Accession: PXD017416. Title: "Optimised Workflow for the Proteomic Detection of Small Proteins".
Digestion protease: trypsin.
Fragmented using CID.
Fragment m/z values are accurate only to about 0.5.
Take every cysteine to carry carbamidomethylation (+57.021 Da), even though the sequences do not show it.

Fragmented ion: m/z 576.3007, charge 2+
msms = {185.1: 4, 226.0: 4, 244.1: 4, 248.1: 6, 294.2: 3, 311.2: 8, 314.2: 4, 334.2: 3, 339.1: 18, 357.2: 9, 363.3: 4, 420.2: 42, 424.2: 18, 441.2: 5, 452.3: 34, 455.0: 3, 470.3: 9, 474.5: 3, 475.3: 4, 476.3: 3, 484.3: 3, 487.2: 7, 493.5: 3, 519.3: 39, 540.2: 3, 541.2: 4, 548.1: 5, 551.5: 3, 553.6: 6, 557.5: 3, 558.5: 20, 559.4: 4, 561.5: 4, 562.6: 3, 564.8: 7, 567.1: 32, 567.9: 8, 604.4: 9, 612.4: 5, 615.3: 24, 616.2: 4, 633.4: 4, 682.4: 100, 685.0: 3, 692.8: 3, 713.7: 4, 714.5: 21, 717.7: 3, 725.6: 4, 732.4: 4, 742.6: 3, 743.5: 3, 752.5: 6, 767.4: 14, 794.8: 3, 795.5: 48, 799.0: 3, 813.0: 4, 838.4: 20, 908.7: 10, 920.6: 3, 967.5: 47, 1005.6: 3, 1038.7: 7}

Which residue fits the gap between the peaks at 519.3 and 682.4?
The peaks are 163.1 apart, matching tyrosine (Y) with residue mass 163.1.

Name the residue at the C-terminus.
Lysine, i.e. K.

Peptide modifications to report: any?
Negative.

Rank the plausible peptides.
ENIIYVGDTK (confidence 0.99)

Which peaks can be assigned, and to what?
226.0: b2-H2O, 244.1: b2, 248.1: y2, 339.1: b3-H2O, 357.2: b3, 363.3: y3, 420.2: y4, 452.3: b4-H2O, 470.3: b4, 519.3: y5, 567.1: precursor-H2O++, 615.3: b5-H2O, 616.2: b5-H2O M+1, 633.4: b5, 682.4: y6, 714.5: b6-H2O, 732.4: b6, 795.5: y7, 908.7: y8

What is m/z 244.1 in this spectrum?
m/z 244.1 is labelled b2, which refers to the first 2 residues (EN), charge 1+.

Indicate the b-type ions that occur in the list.
b2, b3, b4, b5 and b6.